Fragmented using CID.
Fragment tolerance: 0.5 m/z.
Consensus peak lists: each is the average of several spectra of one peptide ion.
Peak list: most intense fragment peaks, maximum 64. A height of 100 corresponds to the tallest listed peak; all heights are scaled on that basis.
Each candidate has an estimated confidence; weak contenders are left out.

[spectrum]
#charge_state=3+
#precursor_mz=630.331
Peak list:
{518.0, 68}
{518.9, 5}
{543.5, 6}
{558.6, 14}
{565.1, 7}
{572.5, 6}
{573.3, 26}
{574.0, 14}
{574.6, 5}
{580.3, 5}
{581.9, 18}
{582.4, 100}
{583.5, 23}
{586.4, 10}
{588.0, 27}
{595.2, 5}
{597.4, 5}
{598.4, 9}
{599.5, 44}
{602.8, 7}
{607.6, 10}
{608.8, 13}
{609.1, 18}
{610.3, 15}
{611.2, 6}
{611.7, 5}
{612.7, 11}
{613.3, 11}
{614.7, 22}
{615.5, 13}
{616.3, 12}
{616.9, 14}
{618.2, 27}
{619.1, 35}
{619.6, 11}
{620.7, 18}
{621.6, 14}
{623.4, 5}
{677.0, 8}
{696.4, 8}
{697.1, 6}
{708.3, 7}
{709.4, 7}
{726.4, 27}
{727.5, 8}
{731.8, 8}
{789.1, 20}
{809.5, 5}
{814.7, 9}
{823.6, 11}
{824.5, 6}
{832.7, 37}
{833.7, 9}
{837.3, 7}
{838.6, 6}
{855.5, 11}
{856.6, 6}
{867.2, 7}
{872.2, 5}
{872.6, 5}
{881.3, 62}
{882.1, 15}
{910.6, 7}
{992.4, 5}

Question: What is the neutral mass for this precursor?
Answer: M = (m/z − 1.00728) × 3 = 1887.971 Da.

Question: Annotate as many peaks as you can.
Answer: 518.0 is y_8^2, 582.4 is y_9^2, 696.4 is y_11^2, 789.1 is y_13^2, 832.7 is y_14^2, 881.3 is y_15^2, 726.4 is b_7, 855.5 is b_8, 809.5 is b_14^2, 709.4 is b_7-17, 727.5 is b_7 13C, 856.6 is b_8 13C

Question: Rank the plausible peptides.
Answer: KPSNALDEPVSHWRPR, near certain

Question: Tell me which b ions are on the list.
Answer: b7, b8 and b14.

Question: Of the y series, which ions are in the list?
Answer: y8, y9, y11, y13, y14 and y15.